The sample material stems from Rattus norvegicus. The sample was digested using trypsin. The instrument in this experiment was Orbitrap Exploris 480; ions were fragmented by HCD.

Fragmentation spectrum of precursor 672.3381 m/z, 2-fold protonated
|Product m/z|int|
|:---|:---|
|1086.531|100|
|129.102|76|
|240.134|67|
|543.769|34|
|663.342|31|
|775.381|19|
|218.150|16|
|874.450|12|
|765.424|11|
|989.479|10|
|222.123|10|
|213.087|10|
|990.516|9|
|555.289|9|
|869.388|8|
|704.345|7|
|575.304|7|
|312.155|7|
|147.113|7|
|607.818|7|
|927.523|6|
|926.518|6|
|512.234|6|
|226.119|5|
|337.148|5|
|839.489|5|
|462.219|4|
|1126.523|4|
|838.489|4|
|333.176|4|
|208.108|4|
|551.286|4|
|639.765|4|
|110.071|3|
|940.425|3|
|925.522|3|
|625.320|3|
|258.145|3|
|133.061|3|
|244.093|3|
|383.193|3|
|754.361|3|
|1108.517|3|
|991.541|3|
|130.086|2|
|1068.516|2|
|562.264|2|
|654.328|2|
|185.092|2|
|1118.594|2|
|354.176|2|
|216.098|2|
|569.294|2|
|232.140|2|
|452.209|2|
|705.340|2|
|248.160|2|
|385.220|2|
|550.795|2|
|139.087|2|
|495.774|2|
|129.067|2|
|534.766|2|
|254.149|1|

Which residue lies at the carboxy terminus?
Lysine, i.e. K.

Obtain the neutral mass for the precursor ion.
1342.662 Da, obtained as 2 × (m/z − 1.00728).

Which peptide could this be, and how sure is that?
  EKPDVAEIEDAK | 99%

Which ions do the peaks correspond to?
- 147.11: y1+
- 218.15: y2+
- 333.18: y3+
- 462.22: y4+
- 575.30: y5+
- 704.35: y6+
- 775.38: y7+
- 874.45: y8+
- 989.48: y9+
- 1086.53: y10+
- 543.77: y10++
- 607.82: y11++
- 258.15: b2+
- 569.29: b5+
- 1126.52: b10+
- 129.10: y1-H2O+
- 130.09: y1-NH3+
- 1068.52: y10-H2O+
- 534.77: y10-H2O++
- 240.13: b2-H2O+
- 452.21: b4-H2O+
- 551.29: b5-H2O+
- 312.16: b6-NH3++
- 1108.52: b10-H2O+
- 185.09: internal-PD-CO
- 213.09: internal-PD
- 383.19: internal-PDVA
- 512.23: internal-PDVAE
- 625.32: internal-PDVAEI

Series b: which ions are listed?
b2, b5 and b10.